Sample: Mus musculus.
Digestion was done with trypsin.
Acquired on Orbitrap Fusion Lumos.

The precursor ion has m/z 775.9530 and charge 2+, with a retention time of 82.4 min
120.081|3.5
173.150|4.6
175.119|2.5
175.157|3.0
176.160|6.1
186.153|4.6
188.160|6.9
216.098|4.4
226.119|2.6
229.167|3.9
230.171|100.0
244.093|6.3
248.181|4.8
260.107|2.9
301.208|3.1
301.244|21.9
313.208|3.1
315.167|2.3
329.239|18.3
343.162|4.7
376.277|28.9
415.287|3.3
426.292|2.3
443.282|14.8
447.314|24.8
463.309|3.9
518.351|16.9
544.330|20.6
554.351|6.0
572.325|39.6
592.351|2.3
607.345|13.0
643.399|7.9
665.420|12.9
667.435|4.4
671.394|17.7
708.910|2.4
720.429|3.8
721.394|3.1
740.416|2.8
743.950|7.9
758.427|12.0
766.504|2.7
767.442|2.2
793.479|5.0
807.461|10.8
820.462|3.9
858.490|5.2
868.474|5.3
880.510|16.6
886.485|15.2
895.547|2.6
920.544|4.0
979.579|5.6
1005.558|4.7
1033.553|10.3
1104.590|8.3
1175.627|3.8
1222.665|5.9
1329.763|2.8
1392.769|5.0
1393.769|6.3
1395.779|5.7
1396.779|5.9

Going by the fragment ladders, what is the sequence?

Given a precursor m/z of 775.9530 and a charge of 2+, the neutral mass equals 1549.891 Da.

y series, read from the C-terminus, beginning at water plus a proton (19.018):
y1 376.277: +357.259 = K(+229.16)
y2 447.314: +71.037 = A
y3 518.351: +71.037 = A
y4 665.420: +147.069 = F
y5 793.479: +128.059 = Q
y6 880.510: +87.031 = S
y7 979.579: +99.069 = V
y9 1222.665: +243.086 = possibly D + Q, or E + N, or G + W (order not shown)
Delta mass, final y ion to intact peptide (MH+): 328.23 = V with the terminal +229.16

From a start of one proton (1.007), the b ions read from the N-terminal end:
b1 329.239: +328.232 = V with the terminal +229.16
b2 443.282: +114.043 = N
b3 572.325: +129.043 = E
b4 671.394: +99.069 = V
b5 758.427: +87.033 = S
b6 886.485: +128.058 = Q
b7 1033.553: +147.068 = F
b8 1104.590: +71.037 = A
b9 1175.627: +71.037 = A
MH+ minus water minus the last b ion: 357.26 = K(+229.16)

Sequence matched: [+229.1629]-VNEVSQFAAK[+229.1629] (theoretical mass 1549.887 Da).

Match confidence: 99%
Interpreted peaks: F immonium at 120.081; int SQ at 216.098; intact tag at 230.171; int NE at 244.093; a1 at 301.244; int VSQ at 315.167; b1 at 329.239; int NEV at 343.162; y1 at 376.277; a2 at 415.287; b2 at 443.282; y2 at 447.314; y3 at 518.351; a3 at 544.330; b3 at 572.325; a4 at 643.399; y4 at 665.420; b4 at 671.394; b5-H2O at 740.416; b5 at 758.427; precursor-NH3++ at 767.442; y5 at 793.479; a6 at 858.490; b6-H2O at 868.474; y6 at 880.510; b6 at 886.485; y7 at 979.579; a7 at 1005.558; b7 at 1033.553; b8 at 1104.590; b9 at 1175.627; y9 at 1222.665